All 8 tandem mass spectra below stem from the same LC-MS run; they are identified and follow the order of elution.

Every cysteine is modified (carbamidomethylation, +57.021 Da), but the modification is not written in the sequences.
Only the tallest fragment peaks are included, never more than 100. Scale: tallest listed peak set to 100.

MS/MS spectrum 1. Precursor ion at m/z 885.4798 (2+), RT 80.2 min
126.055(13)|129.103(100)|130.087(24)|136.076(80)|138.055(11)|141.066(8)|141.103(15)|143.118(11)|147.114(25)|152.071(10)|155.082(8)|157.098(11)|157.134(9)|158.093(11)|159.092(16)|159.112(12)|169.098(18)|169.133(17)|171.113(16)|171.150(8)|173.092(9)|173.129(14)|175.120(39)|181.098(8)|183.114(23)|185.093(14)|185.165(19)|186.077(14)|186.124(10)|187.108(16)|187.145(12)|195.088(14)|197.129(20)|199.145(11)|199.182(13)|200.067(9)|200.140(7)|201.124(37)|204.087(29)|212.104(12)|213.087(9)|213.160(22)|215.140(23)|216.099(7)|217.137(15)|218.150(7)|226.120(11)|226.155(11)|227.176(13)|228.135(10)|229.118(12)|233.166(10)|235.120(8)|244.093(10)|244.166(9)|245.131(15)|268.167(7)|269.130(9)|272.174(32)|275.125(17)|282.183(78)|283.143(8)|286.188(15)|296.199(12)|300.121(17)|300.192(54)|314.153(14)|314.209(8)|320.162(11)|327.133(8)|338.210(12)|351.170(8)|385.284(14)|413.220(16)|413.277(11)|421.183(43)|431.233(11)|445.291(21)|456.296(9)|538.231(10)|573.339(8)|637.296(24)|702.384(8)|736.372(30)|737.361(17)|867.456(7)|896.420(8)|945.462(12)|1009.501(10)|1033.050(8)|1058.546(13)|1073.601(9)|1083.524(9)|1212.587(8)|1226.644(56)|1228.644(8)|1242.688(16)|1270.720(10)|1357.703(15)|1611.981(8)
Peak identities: 129.10 [y1-H2O+], 130.09 [y1-NH3+], 147.11 [y1+], 173.13 [a2+], 183.11 [b2-H2O+], 200.14 [y2-H2O+], 201.12 [b2+], 218.15 [y2+], 282.18 [b3-H2O+], 300.19 [b3+], 314.21 [y3-NH3+], 385.28 [a4+], 413.22 [internal IMPA], 413.28 [b4+], 431.23 [internal SVIM], 573.34 [y5+], 702.38 [y6+], 945.46 [y8+], 1058.55 [y9+], 1226.64 [y11+]
Best candidate: ISVIMPALNEEQNIAK, probability 99%
Neutral mass: 1768.945 Da

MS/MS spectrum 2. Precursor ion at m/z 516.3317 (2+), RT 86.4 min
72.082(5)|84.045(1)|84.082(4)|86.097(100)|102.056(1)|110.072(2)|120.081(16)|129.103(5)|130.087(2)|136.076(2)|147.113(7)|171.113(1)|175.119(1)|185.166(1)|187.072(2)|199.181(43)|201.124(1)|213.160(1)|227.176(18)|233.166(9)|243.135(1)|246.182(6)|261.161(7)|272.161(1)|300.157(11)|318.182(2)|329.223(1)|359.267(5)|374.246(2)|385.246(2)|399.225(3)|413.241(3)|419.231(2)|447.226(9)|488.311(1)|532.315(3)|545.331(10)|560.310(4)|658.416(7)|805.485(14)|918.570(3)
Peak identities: 72.08 [imm. V], 84.05 [imm. E-H2O], 84.08 [imm. K-NH3], 86.10 [imm. L/I], 102.06 [imm. E], 120.08 [imm. F], 129.10 [y1-H2O+], 130.09 [y1-NH3+], 147.11 [y1+], 171.11 [internal LG], 185.17 [internal IV-CO], 187.07 [internal GE], 199.18 [a2+], 213.16 [internal IV], 227.18 [b2+], 233.17 [internal LF-CO], 243.14 [internal EI], 246.18 [y2+], 261.16 [internal LF], 300.16 [internal LGE], 318.18 [internal FLG], 359.27 [y3+], 374.25 [b3+], 399.23 [internal GEIV], 413.24 [internal LGEI], 447.23 [internal FLGE], 488.31 [y4+], 545.33 [y5+], 658.42 [y6+], 805.49 [y7+], 918.57 [y8+]
Best candidate: ILFLGEIVK, probability 99%
Neutral mass: 1030.649 Da

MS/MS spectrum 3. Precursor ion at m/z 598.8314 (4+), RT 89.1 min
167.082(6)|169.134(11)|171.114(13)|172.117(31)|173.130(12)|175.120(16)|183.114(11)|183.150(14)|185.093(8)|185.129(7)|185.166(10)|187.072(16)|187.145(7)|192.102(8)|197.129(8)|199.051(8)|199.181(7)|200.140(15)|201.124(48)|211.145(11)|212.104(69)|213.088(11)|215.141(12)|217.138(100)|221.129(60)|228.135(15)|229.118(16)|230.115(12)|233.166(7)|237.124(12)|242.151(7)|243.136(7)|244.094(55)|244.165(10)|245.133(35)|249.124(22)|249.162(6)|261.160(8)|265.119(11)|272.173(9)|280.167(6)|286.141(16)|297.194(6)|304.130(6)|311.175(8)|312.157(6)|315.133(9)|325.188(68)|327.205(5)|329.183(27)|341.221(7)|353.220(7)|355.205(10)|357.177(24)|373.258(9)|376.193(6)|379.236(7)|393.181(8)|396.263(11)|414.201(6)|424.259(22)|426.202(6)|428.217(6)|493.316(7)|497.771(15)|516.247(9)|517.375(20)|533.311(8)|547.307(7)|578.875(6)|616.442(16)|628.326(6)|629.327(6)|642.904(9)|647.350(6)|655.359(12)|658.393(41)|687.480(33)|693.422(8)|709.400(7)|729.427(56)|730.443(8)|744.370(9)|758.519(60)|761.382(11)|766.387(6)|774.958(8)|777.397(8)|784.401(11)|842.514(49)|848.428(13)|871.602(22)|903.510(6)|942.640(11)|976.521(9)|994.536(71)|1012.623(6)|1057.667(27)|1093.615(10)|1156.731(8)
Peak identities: 200.14 [y2-H2O+], 201.12 [y2-NH3+], 221.13 [a2+], 249.12 [b2+], 355.21 [y3+], 497.77 [y9++], 516.25 [b5-H2O+], 547.31 [y10++], 629.33 [b6-H2O+], 647.35 [b6+], 655.36 [y6+], 709.40 [y13++], 744.37 [b7-NH3+], 761.38 [b7+], 766.39 [y7-H2O+], 784.40 [y7+], 976.52 [y9-H2O+], 994.54 [y9+], 1093.62 [y10+]
Best candidate: TFLDGLNLTPNIVPIEGKDHAK, probability 90%
Neutral mass: 2391.296 Da

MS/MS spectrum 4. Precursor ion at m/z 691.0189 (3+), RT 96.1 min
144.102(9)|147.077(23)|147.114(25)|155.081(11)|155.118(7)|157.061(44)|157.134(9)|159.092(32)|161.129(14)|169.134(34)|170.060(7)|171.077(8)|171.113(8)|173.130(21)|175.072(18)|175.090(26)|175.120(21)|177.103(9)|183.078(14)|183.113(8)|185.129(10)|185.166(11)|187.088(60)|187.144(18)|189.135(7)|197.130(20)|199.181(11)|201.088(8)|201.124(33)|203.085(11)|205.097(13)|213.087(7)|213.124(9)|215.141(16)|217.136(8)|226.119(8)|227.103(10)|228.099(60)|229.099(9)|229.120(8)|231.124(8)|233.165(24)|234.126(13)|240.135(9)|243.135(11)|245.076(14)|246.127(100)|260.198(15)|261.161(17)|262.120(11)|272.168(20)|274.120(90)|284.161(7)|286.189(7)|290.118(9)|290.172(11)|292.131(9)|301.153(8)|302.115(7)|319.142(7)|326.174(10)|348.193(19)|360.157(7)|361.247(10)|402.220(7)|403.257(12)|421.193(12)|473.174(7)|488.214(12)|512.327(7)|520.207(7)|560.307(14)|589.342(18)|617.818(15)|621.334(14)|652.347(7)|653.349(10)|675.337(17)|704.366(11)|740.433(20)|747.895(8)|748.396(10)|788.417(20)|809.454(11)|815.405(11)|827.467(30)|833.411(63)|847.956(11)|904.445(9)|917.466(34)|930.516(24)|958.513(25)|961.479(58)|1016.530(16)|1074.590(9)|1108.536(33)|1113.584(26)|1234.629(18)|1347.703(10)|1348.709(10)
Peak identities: 147.08 [a2+], 147.11 [y1+], 157.06 [b2-H2O+], 175.07 [b2+], 228.10 [b3-H2O+], 260.20 [y2+], 290.12 [internal SAM], 348.19 [internal SLF], 361.25 [y3+], 402.22 [internal CLK], 421.19 [internal FIC], 473.17 [internal PDME], 617.82 [y10++], 621.33 [y5+], 747.90 [y12++], 748.40 [y12++ iso1], 815.41 [y7-H2O+], 833.41 [y7+], 847.96 [y14++], 1074.59 [y9+], 1234.63 [y10+], 1347.70 [y11+], 1348.71 [y11+ iso1]
Best candidate: SSAMSLFICLKPDMETLK, probability 99%
Neutral mass: 2070.035 Da

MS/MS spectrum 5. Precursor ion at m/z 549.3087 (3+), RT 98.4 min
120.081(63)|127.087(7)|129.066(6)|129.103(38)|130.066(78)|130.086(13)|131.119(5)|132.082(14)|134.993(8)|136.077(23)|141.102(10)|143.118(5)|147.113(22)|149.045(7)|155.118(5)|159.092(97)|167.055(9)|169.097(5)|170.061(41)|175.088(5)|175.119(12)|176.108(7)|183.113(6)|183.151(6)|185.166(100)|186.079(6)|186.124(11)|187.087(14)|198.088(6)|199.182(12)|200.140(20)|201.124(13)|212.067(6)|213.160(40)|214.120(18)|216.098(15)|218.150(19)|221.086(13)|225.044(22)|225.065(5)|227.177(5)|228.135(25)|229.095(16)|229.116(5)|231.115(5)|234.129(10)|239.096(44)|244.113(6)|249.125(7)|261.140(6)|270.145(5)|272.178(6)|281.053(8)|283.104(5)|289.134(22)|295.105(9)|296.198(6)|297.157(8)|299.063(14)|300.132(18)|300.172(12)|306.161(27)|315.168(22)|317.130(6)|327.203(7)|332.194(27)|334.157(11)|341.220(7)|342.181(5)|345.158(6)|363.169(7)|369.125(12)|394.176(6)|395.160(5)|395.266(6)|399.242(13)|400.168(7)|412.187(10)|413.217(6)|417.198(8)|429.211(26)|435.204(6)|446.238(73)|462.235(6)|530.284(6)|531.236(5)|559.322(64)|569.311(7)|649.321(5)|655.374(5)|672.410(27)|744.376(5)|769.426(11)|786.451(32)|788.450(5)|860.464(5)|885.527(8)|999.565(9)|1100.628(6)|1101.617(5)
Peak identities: 120.08 [imm. F], 129.10 [y1-H2O+], 130.09 [y1-NH3+], 147.11 [y1+], 159.09 [imm. W], 185.17 [a2+], 186.12 [internal NV-CO], 198.09 [internal TN-H2O], 199.18 [internal LI-CO], 200.14 [y2-H2O+], 201.12 [y2-NH3+], 213.16 [b2+], 214.12 [internal NV], 216.10 [internal TN], 218.15 [y2+], 227.18 [internal LI], 228.14 [internal NL], 229.10 [internal NN], 231.12 [internal FT-H2O], 249.13 [internal FT], 272.18 [internal LW-CO], 300.13 [internal NNA], 300.17 [internal LW], 306.16 [internal WF-CO], 315.17 [y3-NH3+], 327.20 [internal VNL], 332.19 [y3+], 334.16 [internal WF], 341.22 [internal NLI], 342.18 [internal INN], 345.16 [internal FTN-H2O], 363.17 [internal FTN], 399.24 [b3+], 413.22 [internal INNA], 429.21 [y4-NH3+], 435.20 [internal WFT], 446.24 [y4+], 462.24 [internal FTNV], 559.32 [y5+], 655.37 [y6-NH3+], 672.41 [y6+], 744.38 [b6-NH3+], 769.43 [y7-NH3+], 786.45 [y7+], 860.46 [b7+], 885.53 [y8+], 999.57 [y9+]
Best candidate: VLWFTNVNLINNAK, probability 99%
Neutral mass: 1644.904 Da

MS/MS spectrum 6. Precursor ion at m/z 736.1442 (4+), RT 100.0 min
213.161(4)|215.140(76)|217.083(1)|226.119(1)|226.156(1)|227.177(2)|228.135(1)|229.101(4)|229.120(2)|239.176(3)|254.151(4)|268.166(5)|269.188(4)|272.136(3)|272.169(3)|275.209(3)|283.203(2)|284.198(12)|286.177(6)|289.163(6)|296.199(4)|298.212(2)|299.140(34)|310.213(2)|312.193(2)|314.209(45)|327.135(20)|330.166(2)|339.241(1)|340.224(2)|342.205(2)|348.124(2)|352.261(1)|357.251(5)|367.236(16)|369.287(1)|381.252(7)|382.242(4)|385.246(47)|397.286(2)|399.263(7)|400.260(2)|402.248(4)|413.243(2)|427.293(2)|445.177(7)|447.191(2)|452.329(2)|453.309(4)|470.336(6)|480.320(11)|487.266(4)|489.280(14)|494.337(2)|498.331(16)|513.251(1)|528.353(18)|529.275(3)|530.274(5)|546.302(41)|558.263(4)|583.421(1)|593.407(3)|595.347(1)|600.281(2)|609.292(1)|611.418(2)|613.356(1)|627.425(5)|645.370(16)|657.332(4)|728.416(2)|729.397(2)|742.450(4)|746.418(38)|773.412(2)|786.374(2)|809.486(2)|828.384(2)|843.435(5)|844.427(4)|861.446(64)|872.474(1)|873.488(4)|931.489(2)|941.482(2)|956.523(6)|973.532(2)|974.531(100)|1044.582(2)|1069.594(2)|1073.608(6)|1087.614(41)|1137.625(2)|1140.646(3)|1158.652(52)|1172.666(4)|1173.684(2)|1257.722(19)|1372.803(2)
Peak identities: 254.15 [internal VPG], 275.21 [y2+], 299.14 [a2+], 314.21 [y6++], 327.14 [b2+], 330.17 [internal TDI], 342.21 [internal IVE], 348.12 [internal MTD], 357.25 [y3-NH3+], 399.26 [internal SLVV], 445.18 [internal PMTD], 447.19 [internal VTMD], 528.35 [y5+], 558.26 [internal PMTDI], 627.43 [y6+], 657.33 [internal PMTDIV], 742.45 [y7+], 872.47 [y24+++], 873.49 [y8+], 956.52 [y9-H2O+], 974.53 [y9+], 1073.61 [y10+], 1137.63 [y21++], 1172.67 [y11+], 1372.80 [y13+]
Best candidate: YYIPMTDIVETDKSLVVTMDVPGVKK, probability 90%
Neutral mass: 2940.548 Da
Probably mixed in: TLVAILDTVGSINR [z=2] - 215.14 [b2+], 289.16 [y2+], 385.25 [b4+], 402.25 [y3+], 489.28 [y4+], 498.33 [b5+], 546.30 [y5+], 611.42 [b6+], 645.37 [y6+], 746.42 [y7+], 861.45 [y8+], 1087.61 [y10+], 1158.65 [y11+], 1257.72 [y12+]

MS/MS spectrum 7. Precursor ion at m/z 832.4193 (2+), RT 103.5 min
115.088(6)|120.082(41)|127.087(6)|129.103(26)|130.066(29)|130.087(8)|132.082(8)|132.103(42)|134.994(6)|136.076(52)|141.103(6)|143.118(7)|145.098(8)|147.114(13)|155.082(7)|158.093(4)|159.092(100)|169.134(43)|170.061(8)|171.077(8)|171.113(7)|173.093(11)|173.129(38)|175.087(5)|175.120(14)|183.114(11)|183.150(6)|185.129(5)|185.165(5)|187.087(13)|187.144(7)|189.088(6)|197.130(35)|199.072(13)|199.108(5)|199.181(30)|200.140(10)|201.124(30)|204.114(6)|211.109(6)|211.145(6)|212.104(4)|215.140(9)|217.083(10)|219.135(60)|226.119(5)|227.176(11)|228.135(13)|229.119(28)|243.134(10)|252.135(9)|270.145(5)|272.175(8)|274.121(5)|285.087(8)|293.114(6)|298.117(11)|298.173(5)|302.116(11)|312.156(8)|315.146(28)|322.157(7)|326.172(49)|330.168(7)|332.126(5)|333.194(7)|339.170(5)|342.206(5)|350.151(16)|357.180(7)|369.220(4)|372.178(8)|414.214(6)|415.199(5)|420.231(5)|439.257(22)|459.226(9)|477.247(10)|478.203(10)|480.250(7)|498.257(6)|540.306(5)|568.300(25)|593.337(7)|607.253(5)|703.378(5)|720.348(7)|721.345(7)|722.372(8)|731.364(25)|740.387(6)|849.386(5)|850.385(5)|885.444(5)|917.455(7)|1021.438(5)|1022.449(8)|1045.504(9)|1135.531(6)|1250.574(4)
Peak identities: 132.10 [y1+], 136.08 [imm. Y], 145.10 [a2+], 155.08 [b2-H2O+], 159.09 [imm. W], 173.09 [b2+], 201.12 [y2-H2O+], 219.14 [y2+], 252.14 [b3-H2O+], 270.15 [b3+], 326.17 [internal PVE], 330.17 [y3-H2O+], 339.17 [internal QVE-H2O], 342.21 [internal VEL], 357.18 [internal QVE], 372.18 [internal ELE], 414.21 [internal WQV], 439.26 [internal PVEL], 480.25 [b5-H2O+], 498.26 [b5+], 568.30 [internal PVELE], 593.34 [b6-H2O+], 607.25 [internal EYWQ], 722.37 [b7-H2O+], 731.36 [internal PVELEY], 740.39 [b7+], 885.44 [b8-H2O+]
Best candidate: ATPVELEYWQVESI, probability 99%
Neutral mass: 1662.824 Da

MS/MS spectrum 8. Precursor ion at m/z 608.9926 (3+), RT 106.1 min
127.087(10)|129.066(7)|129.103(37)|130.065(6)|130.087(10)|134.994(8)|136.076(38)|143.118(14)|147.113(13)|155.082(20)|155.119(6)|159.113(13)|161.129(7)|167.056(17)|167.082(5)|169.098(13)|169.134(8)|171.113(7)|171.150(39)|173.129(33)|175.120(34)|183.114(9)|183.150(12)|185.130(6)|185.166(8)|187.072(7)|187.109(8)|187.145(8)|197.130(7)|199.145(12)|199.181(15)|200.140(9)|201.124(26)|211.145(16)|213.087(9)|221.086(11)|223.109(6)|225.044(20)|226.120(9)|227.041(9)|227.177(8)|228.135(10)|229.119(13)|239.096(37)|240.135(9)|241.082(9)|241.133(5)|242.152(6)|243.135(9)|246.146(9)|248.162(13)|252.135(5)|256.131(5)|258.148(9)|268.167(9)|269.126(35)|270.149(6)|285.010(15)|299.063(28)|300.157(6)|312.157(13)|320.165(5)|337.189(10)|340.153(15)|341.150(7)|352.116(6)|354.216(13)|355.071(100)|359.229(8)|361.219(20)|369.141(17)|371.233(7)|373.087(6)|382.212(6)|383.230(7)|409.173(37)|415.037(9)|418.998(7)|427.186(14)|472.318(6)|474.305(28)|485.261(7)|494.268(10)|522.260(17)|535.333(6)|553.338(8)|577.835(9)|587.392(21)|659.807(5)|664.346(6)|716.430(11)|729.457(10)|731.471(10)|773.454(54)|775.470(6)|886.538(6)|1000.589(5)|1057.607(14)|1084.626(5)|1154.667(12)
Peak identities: 175.12 [y1+], 213.09 [a2+], 241.08 [b2+], 269.13 [internal PGN], 300.16 [internal IGE], 312.16 [a3+], 340.15 [b3+], 361.22 [y3+], 382.21 [internal PGNI], 409.17 [b4-H2O+], 427.19 [b4+], 474.31 [y4+], 522.26 [b5-H2O+], 577.84 [y11++], 587.39 [y5+], 716.43 [y6+], 773.45 [y7+], 886.54 [y8+], 1000.59 [y9+], 1057.61 [y10+], 1154.67 [y11+]
Best candidate: [Gln->pyro-Glu]-QEVSIMPGNIGELLSVR, probability 99%
Neutral mass: 1823.956 Da

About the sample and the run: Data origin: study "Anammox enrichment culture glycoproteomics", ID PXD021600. The study covers Candidatus Kuenenia stuttgartensis and Candidatus Brocadia sapporoensis. Sample conditions: material: enrichment culture biomass. The proteins had been digested by trypsin. Instrument: Q Exactive; fragmentation: HCD.